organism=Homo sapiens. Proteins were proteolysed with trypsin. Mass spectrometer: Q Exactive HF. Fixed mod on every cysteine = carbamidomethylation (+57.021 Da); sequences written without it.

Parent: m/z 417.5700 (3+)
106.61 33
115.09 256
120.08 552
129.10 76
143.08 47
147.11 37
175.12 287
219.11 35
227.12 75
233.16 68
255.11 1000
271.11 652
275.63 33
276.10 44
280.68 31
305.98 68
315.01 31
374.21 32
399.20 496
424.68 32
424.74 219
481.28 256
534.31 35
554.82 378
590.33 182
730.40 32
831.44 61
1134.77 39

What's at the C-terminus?
That is arginine (R).

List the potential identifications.
AAFLTGRYPVR 0.99

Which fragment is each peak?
[(115.09, "a2+"), (120.08, "imm(F)"), (143.08, "b2+"), (175.12, "y1+"), (219.11, "int(AF)"), (374.21, "y6++"), (424.74, "y7++"), (481.28, "y8++"), (534.31, "y4+"), (554.82, "y9++"), (590.33, "y10++"), (730.40, "y6-NH3+"), (831.44, "y7-NH3+")]

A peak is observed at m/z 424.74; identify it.
Identity of m/z 424.74: y7++ - the last 7 residues (TGRYPVR), charge 2+.

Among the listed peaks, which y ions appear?
y1, y4, y6, y7, y8, y9 and y10.

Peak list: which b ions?
b2.